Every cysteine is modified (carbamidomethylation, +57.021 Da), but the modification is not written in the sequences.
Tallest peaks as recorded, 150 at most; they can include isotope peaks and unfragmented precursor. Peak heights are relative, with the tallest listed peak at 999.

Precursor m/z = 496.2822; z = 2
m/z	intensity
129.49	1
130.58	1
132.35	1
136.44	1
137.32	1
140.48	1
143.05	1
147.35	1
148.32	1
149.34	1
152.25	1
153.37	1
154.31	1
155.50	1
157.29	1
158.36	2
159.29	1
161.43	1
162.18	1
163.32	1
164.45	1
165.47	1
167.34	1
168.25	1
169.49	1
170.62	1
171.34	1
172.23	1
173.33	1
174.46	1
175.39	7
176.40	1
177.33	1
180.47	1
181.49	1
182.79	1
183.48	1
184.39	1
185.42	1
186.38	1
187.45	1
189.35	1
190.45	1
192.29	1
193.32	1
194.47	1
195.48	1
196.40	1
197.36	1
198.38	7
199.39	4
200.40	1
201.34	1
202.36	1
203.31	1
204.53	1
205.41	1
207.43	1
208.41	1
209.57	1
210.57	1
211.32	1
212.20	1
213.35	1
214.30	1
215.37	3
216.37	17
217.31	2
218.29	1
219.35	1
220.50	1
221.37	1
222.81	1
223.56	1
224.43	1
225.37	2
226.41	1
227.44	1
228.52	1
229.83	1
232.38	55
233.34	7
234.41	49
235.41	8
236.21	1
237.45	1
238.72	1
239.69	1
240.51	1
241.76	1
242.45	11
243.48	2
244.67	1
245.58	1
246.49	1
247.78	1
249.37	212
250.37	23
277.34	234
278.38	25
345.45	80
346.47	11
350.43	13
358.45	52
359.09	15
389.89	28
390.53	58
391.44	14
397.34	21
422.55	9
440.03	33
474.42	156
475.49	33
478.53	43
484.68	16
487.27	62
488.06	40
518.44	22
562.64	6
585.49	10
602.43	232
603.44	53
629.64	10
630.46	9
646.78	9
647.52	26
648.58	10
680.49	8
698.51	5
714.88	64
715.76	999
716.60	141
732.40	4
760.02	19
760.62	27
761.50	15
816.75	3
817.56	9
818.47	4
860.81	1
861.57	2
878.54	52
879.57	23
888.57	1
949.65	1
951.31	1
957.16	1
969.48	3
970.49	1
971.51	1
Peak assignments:
m/z 232.38: y(2)
m/z 345.45: y(3)
m/z 474.42: y(4)
m/z 602.43: y(5)
m/z 715.76: y(6)
m/z 358.45: y(6)^2
m/z 878.54: y(7)
m/z 440.03: y(7)^2
m/z 277.34: b(2)
m/z 390.53: b(3)
m/z 518.44: b(4)
m/z 647.52: b(5)
m/z 760.62: b(6)
m/z 249.37: a(2)
m/z 391.44: b(3)+i
m/z 475.49: y(4)+i
m/z 603.44: y(5)+i
m/z 648.58: b(5)+i
m/z 716.60: y(6)+i
m/z 761.50: b(6)+i
m/z 879.57: y(7)+i
Sequence: LYLQEIGR
Reliability: secure, 99%
Modified residues: none
Chemical formula: C45H74N12O13
Calculated monoisotopic mass: 990.5498 Da
Precursor error: +0.0 ppm
Intensity explained: 80%
Cleavages seen: 6 of 7
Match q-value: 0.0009
From protein: RNA polymerase sigma factor SigA (rpoD, A0ABT6F0Y0)
Residues: 76-83
Precursor neutral mass: 990.550 Da

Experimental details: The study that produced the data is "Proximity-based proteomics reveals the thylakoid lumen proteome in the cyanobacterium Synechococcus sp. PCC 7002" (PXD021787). The study covers Synechococcus sp. and Picosynechococcus sp. PCC 7002. Experimental condition: strain: PCC 7002; material: cells; medium: A+ medium, 37 °C, continuous light; treatment: biotin-phenol 2.5 mM 30 min then H2O2 10 mM 1 min (APEX2 labelling); extract: streptavidin enrichment of biotinylated proteins, on-bead trypsin digest. Digestion protease: trypsin. Spectra were acquired on Q Exactive HF-X. MS2 resolution: low (0.5 m/z tolerance).